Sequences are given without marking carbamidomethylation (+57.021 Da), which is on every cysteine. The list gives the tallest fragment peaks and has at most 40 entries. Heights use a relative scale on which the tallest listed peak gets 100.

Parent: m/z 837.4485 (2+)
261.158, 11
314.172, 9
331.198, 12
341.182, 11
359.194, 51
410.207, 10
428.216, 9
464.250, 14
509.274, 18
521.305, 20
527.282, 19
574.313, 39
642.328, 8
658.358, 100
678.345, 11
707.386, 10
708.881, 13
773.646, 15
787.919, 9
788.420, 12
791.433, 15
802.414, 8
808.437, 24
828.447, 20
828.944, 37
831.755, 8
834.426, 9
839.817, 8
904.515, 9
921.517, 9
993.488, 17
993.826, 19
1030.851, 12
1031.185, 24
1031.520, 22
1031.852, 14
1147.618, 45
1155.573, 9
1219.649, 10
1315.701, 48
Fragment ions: 261.158 (y2), 521.305 (y4), 707.386 (y5), 808.437 (y6), 921.517 (y7), 1147.618 (y9), 574.313 (y9^2+), 1315.701 (y11), 658.358 (y11^2+), 708.881 (y12^2+), 787.919 (y14^2+), 359.194 (b4), 527.282 (b6), 341.182 (b4-H2O), 509.274 (b6-H2O), 331.198 (a4), 828.447 (prec-H2O^2+), 828.944 (prec-NH3^2+), 788.420 (y14^2+ 13C)
Suggested sequence: VTGTPAPEITWFLNK
Confidence: confident, 99%
Modifications: none; Mass error: -0.0 ppm; Explained intensity: 66%; Backbone bonds with an ion: 9 of 14; Precursor neutral mass: 1672.882 Da; Order not fixed by the main ion series: T2-G3, P5-A6, P7-E8, F12-L13, N14-K15

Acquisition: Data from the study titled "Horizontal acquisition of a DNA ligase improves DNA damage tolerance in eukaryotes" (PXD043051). Derived from Adineta vaga. Sample conditions: material: whole animal soluble protein extract. Digested with trypsin. Measured on timsTOF Pro.